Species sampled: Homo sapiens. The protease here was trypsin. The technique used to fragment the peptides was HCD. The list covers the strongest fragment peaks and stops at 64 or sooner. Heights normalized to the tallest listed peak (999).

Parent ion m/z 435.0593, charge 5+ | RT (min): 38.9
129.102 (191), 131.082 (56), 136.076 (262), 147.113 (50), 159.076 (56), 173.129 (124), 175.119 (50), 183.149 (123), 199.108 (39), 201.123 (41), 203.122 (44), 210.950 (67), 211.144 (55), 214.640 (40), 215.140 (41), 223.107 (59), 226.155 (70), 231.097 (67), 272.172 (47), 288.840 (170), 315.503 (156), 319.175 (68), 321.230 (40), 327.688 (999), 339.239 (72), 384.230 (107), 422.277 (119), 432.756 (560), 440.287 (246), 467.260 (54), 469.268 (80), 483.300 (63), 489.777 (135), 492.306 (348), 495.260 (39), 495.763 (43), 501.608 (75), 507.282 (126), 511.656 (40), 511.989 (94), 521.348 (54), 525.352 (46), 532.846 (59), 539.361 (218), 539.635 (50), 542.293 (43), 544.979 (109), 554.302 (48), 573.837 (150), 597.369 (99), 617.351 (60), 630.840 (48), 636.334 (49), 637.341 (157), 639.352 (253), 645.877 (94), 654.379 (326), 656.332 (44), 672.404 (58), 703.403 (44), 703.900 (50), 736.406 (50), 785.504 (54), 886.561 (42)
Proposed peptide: KPLTVLNKGLENPLPERPR
Reliability: very strong, 99%
Formula: C97H167N29O27 | Explained intensity: 62% | Bonds covered: 15 of 18 | Protein: Serine/threonine-protein kinase PLK1 (PLK1, P53350) | Protein positions: 338-356 | Measured neutral mass: 2170.260 Da
Matched peaks: 173.129 [internal TV-CO]; 175.119 [y1]; 183.149 [internal PL-CO]; 201.123 [internal TV]; 211.144 [internal PL]; 214.640 [y3^2]; 215.140 [internal LT]; 226.155 [b2]; 272.172 [y2]; 288.840 [y7^3]; 319.175 [y5-NH3^2]; 321.230 [b3-H2O]; 327.688 [y5^2]; 339.239 [b3]; 384.230 [y6^2]; 422.277 [b4-H2O]; 432.756 [y7^2]; 440.287 [b4]; 469.268 [y12^3]; 489.777 [y8^2]; 507.282 [y13^3]; 521.348 [b5-H2O]; 532.846 [b10^2]; 539.361 [b5]; 544.979 [y14^3]; 554.302 [y9^2]; 597.369 [b11^2]; 630.840 [y11-NH3^2]; 637.341 [y5-NH3]; 639.352 [y11^2]; 645.877 [b12-NH3^2]; 703.403 [y12^2]; 703.900 [y12^2 iso1]